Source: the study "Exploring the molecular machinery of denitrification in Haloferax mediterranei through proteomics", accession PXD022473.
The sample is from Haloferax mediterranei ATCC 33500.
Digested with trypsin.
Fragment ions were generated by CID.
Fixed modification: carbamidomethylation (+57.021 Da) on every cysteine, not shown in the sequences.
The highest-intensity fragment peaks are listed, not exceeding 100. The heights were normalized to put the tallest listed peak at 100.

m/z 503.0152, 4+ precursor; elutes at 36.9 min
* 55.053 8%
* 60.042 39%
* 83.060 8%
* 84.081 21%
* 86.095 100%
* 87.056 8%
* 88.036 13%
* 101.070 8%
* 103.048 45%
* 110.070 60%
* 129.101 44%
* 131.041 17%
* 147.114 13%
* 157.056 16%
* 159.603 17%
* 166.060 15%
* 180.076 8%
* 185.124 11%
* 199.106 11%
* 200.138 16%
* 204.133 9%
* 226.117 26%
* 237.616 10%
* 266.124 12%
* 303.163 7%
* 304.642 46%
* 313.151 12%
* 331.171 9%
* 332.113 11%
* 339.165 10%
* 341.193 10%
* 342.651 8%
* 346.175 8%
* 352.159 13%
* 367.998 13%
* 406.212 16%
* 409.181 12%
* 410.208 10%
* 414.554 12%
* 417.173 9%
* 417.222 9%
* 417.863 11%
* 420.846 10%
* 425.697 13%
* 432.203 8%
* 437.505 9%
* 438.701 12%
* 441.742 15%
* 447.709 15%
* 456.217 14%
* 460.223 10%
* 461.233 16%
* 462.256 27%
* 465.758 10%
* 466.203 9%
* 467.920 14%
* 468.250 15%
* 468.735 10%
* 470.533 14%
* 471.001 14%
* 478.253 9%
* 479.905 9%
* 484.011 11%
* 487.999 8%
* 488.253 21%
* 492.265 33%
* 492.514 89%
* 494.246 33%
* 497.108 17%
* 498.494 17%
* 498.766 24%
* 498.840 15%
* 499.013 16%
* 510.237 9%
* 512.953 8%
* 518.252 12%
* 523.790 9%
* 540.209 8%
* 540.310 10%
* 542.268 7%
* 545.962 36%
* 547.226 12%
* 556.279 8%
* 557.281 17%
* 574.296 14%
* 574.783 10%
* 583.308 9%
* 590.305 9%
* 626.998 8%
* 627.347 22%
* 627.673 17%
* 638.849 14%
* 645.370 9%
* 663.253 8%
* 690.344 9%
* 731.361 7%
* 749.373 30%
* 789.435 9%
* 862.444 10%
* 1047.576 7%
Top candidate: (+43.01)-SDKPHQNLAIIGHVDHGK
Confidence in the match: possible
Other contenders: SDK(+43.01)PHQNLAIIGHVDHGK (unlikely)
Observed mass: 2008.032 Da
Peak assignments under the best match: immonium K-NH3 at 84.081; immonium L/I at 86.095; immonium N at 87.056; immonium Q at 101.070; immonium H at 110.070; y1-H2O at 129.101; y1 at 147.114; y2 at 204.133; b5^2 at 304.642; y3 at 341.193; a3 at 346.175; HVD internal at 352.159; GHVD internal at 409.181; b7-NH3^2 at 417.173; b7^2 at 425.697; y4 at 456.217; y13^3 at 467.920; y13^3+i at 468.250; precursor-NH3^4 at 498.766; precursor-NH3^4+i at 499.013; y10^2 at 523.790; y15^3 at 545.962; b10^2 at 574.296; PHQNL internal at 590.305; y17^3 at 626.998; y7-H2O at 731.361; y7 at 749.373; y8 at 862.444